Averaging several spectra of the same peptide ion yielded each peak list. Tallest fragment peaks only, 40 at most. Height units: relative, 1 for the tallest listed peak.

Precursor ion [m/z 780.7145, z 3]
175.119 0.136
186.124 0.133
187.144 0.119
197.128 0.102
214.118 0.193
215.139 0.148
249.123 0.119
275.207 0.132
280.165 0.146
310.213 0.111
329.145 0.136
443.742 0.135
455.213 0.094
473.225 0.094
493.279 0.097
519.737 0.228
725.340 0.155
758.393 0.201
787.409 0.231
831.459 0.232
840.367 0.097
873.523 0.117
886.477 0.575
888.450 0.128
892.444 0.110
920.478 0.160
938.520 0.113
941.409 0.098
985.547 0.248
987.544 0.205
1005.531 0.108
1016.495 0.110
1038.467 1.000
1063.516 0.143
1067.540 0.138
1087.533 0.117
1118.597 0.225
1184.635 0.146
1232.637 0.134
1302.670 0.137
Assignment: SGIRPEFVVSTEPTDC(cam)QVYR, probability 0.90
Modified residues: carbamidomethylation on C16 | Formula: C101H158N28O34S | Share of listed intensity explained: 44% | Source protein: Uncharacterized protein YgeY (ygeY, P65807) | Position in protein: 163-182 | Protein's organism: Escherichia coli | Residues the ladder does not order: S1-F7, S10-E12, C16-Y19
Assigned peaks: 175.119 y1, 443.742 b8(2+), 493.279 b9(2+), 519.737 y8(2+), 725.340 y5, 787.409 b7, 840.367 y6, 886.477 b8, 941.409 y7, 985.547 b9, 1038.467 y8, 1302.670 b12

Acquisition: The sample was prepared from Escherichia coli. Dissociation method: HCD.